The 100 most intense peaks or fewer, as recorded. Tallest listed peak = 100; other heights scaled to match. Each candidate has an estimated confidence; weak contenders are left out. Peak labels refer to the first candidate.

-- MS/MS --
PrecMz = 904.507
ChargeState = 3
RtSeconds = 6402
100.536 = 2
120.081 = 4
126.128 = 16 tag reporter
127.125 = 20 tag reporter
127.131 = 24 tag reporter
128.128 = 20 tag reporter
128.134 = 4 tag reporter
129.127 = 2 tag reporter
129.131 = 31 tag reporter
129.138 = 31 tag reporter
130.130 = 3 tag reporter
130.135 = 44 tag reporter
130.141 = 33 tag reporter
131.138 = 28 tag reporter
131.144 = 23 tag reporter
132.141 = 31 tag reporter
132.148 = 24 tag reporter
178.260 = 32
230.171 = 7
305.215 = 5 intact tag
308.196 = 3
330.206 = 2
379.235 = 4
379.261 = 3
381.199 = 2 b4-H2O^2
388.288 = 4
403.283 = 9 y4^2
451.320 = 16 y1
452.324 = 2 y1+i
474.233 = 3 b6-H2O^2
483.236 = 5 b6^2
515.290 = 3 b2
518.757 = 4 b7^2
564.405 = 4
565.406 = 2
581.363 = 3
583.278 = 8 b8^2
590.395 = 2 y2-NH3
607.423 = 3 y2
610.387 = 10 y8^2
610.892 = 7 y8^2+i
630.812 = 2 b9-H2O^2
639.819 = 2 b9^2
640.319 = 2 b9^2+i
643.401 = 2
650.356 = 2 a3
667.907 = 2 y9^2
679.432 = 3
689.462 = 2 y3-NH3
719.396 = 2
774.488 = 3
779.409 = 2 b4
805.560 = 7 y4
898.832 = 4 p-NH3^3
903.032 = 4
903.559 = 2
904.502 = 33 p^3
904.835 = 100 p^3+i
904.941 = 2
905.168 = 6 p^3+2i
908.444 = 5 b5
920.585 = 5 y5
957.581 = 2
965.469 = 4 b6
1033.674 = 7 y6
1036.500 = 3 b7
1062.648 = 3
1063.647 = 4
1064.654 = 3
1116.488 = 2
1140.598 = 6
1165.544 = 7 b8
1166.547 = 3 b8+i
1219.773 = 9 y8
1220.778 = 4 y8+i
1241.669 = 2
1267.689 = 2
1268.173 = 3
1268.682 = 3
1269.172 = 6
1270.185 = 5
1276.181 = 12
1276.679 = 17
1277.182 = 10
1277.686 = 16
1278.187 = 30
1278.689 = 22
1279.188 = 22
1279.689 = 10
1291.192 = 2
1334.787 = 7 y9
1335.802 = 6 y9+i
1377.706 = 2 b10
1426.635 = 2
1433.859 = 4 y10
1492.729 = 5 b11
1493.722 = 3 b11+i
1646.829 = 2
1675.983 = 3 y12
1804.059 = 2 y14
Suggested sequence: (tmtpro)-GH(ox)YTEGAELVDSVLDVVRK(tmtpro)
Est. probability: 40%
Competing matches: another sequence or form (60%)
Observed mass: 2710.499 Da

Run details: Sample from Mus musculus. Sample details: material: heart. Enzymatic digestion was performed using trypsin. Fragment spectra were generated by HCD and measured on Orbitrap Fusion Lumos.